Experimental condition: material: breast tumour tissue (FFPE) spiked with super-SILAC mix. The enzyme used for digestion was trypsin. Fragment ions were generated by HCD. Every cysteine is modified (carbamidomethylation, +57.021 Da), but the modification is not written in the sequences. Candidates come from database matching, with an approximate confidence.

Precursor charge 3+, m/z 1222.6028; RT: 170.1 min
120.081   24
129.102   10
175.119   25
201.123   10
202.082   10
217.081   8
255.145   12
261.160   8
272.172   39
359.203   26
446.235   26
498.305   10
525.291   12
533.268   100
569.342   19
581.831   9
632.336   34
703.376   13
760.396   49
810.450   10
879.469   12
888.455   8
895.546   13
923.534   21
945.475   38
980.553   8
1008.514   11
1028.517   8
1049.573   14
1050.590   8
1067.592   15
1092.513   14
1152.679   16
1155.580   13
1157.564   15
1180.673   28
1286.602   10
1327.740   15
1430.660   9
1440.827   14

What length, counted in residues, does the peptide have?
Residues: 36.

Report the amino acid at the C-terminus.
It is arginine (R).

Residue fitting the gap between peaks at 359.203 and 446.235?
Measured gap 87.032 versus residue mass 87.032: a match to serine (S).

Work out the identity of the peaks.
y1 +R = 175.119, y2 +P = 272.172, y3 +S = 359.203, y4 +S = 446.235, y5 +S = 533.268, y6 +V = 632.336, y7 +A = 703.376, y8 +G = 760.396, y9 +Q = 888.455, y10 +G = 945.475, y11 +M[Oxidation] = 1092.513, b4 = 498.305, b5 +A = 569.342, b8 +PSG = 810.450, b9 +I = 923.534, b10 +G = 980.553, b11 +S = 1067.592, b12 +I = 1180.673, b13 +F = 1327.740, b14 +L = 1440.827, y2-NH3 = 255.145, y11-CH4SO = 1028.517, y12-CH4SO = 1157.564, y13-CH4SO = 1286.602, y15-CH4SO = 1430.660, b11-H2O = 1049.573, b11-H2O^2 = 525.291, b12-H2O^2 = 581.831, a12 = 1152.679, SI internal = 201.123, SE internal = 217.081, IF internal = 261.160, Imm-F = 120.081

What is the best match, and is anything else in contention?
LLRDAPSGIGSIFLSASELEDGSEEM[Oxidation]GQGAVSSSPR, 99%

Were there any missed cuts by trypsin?
The chain stayed uncut after R3, which makes 1.

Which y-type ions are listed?
y1, y2, y3, y4, y5, y6, y7, y8, y9, y10 and y11.

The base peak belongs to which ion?
m/z: 533.268 | Ion: y5 | Description: the last 5 residues (SSSPR), charge 1+